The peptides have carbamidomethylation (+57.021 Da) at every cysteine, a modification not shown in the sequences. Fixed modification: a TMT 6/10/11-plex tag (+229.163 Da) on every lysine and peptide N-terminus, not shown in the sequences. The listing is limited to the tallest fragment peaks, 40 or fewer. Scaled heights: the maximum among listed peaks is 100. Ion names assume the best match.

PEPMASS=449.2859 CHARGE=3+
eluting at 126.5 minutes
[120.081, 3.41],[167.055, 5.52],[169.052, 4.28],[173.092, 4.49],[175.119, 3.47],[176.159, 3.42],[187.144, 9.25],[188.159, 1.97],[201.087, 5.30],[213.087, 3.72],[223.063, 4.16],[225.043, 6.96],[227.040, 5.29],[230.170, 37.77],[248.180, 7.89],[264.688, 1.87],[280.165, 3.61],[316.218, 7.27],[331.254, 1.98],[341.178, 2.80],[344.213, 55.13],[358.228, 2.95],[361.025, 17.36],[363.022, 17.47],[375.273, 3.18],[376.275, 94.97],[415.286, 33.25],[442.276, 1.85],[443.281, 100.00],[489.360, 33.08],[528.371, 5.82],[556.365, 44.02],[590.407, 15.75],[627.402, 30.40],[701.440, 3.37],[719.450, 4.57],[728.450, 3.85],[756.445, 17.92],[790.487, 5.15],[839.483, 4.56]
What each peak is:
ion	m/z
internal AE-CO	173.09
internal AE	201.09
tag ion	230.17
a(1)	316.22
b(1)	344.21
y(1)	376.28
a(2)	415.29
b(2)	443.28
y(2)	489.36
a(3)	528.37
b(3)	556.37
y(3)	590.41
b(4)	627.40
y(4)-H2O	701.44
y(4)	719.45
a(5)	728.45
b(5)	756.45
y(5)	790.49
b(6)-H2O	839.48
Proposed sequence: NVIAETIK
How sure: very strong
PTMs: only the fixed ones | Error: -1.8 ppm | Backbone bonds with an ion: 7 of 7 | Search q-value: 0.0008 | Source protein: Bcl-2-like protein 15 (BCL2L15, Q5TBC7) | Precursor neutral mass: 1344.836 Da

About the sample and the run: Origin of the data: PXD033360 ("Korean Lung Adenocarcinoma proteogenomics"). Biological source: Homo sapiens. The sample: material: lung tissue; clinical group: never-smoker lung adenocarcinoma without EGFR or ALK alteration; extract: tryptic peptides, high-pH reversed-phase fraction, global proteome; fraction: 5. Digestion enzyme: trypsin. Instrument: Q Exactive, HCD.